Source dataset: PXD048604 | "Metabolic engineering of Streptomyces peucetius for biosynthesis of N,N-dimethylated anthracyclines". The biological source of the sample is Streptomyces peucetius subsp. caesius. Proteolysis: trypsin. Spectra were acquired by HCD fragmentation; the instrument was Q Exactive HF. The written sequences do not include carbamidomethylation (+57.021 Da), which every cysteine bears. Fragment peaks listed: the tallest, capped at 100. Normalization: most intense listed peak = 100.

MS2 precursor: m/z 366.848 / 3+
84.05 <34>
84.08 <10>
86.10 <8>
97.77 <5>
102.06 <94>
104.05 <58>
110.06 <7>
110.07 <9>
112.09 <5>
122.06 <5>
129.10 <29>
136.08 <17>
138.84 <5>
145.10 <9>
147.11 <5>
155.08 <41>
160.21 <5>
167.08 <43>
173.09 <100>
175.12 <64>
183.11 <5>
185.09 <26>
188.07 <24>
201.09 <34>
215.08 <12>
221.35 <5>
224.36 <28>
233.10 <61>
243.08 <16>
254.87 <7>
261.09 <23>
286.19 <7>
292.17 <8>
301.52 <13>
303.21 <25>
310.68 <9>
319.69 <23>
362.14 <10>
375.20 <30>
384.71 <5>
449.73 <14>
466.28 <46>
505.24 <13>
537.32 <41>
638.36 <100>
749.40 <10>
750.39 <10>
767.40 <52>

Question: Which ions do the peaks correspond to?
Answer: 175.12 [y1]; 303.21 [y2]; 466.28 [y3]; 537.32 [y4]; 638.36 [y5]; 319.69 [y5 2+]; 767.40 [y6]; 449.73 [y7 2+]; 201.09 [b2]; 286.19 [y2-NH3]; 310.68 [y5-H2O 2+]; 749.40 [y6-H2O]; 375.20 [y6-H2O 2+]; 505.24 [y8-H2O 2+]; 173.09 [a2]; 233.10 [int(EM-CO)]; 243.08 [int(EM-H2O)]; 261.09 [int(EM)]; 292.17 [int(YK)]; 362.14 [int(MET)]; 84.05 [imm E-H2O]; 84.08 [imm K-NH3]; 102.06 [imm E]; 104.05 [imm M]; 112.09 [imm R-NH3]; 136.08 [imm Y]

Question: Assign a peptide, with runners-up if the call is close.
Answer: AEMETAYKR
Match confidence: firm
Other possibilities: none in contention